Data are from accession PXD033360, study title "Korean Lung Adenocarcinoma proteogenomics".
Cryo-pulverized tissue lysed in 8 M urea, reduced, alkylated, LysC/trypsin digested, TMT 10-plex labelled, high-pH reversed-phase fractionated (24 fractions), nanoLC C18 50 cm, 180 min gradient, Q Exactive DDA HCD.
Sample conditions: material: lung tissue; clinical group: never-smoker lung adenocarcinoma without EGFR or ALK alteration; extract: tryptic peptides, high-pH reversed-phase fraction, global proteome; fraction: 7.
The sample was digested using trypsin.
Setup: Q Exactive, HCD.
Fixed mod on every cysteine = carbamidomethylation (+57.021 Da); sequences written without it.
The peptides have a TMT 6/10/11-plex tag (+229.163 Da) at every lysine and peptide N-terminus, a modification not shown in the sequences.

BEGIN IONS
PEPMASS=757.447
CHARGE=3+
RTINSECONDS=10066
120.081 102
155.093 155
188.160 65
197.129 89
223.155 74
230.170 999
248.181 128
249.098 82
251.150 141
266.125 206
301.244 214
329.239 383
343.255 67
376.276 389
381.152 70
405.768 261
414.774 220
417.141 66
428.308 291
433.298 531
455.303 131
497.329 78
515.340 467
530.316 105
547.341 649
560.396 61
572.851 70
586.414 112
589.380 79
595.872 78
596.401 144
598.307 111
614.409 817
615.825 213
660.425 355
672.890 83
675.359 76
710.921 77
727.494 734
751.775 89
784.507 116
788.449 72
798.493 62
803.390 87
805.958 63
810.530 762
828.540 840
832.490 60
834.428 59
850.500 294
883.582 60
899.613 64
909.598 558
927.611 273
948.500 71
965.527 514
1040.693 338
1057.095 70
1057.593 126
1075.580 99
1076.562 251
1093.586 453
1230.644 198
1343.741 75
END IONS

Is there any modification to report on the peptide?
Yes, namely oxidation to kynurenine on W12.

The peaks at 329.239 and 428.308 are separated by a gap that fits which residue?
The spacing comes out at 99.069. That corresponds to valine (V), residue mass 99.068.

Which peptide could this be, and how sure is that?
{"VVSVLTVLHQDW(kyn)LNGK": "fairly high, 90%"}

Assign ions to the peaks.
223.155 is internal-LH-CO, 230.170 is intact tag, 251.150 is internal-LH, 266.125 is internal-HQ, 301.244 is a1, 329.239 is b1, 376.276 is y1, 381.152 is internal-HQD, 428.308 is b2, 433.298 is y2, 497.329 is b3-H2O, 515.340 is b3, 530.316 is y3-NH3, 547.341 is y3, 586.414 is a4, 589.380 is b9++, 596.401 is b4-H2O, 614.409 is b4, 615.825 is y8++, 660.425 is y4, 710.921 is b11++, 727.494 is b5, 751.775 is precursor-NH3+++, 805.958 is b12++, 810.530 is b6-H2O, 828.540 is b6, 850.500 is y5, 899.613 is a7, 909.598 is b7-H2O, 927.611 is b7, 948.500 is y6-NH3, 965.527 is y6, 1040.693 is b8, 1075.580 is y7-H2O, 1076.562 is y7-NH3, 1093.586 is y7, 1230.644 is y8

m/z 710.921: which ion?
m/z 710.921 is due to b11++, that is, the first 11 residues (VVSVLTVLHQD), charge 2+.